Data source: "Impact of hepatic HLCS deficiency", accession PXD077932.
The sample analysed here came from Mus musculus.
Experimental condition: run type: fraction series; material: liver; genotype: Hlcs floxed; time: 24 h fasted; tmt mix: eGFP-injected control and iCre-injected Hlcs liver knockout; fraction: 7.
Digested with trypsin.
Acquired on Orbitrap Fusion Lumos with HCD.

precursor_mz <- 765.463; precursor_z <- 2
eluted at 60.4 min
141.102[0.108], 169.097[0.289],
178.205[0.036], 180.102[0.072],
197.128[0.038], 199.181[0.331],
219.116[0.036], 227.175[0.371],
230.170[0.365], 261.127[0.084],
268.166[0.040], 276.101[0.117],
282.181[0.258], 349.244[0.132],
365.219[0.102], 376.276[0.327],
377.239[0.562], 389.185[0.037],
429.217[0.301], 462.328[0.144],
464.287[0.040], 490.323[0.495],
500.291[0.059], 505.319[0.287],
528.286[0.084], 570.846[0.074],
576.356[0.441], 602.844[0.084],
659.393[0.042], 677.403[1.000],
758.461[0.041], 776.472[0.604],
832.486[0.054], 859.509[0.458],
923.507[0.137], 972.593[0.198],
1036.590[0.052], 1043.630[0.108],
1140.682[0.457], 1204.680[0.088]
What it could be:
- ILVPALM[Oxidation]VTAEK[TMT6plex] | 99%
Mods: oxidation on M7 and a TMT 6/10/11-plex tag on K12
Elemental formula: C67[13C]4H125N14[15N]O19S
Theoretical neutral mass: 1528.9101 Da
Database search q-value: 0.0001
Protein match: Bifunctional epoxide hydrolase 2 (Ephx2, P34914)
Location: 483-494
Taxon: Mus musculus
Order not shown by the fragments: P4-A5
Fragment annotation: y4 at 677.403, y5 at 776.472, y6-CH4SO at 859.509, y9-CH4SO at 1140.682, y3 at 576.356, b2 at 227.175, whole tag at 230.170, a2 at 199.181, y1 at 376.276, int(PALM[Oxidation]) at 429.217, int(PA) at 169.097, y2 at 505.319, int(PAL) at 282.181, y7-CH4SO at 972.593, y6 at 923.507, y8-CH4SO at 1043.630, int(PA-CO) at 141.102, y9 at 1204.680, int(LM[Oxidation]) at 261.127, int(PALM[Oxidation]V) at 528.286, y9++ at 602.844, y9-CH4SO++ at 570.846, y7 at 1036.590, y4-H2O at 659.393, y5-H2O at 758.461, int(VPA) at 268.166, int(VP) at 197.128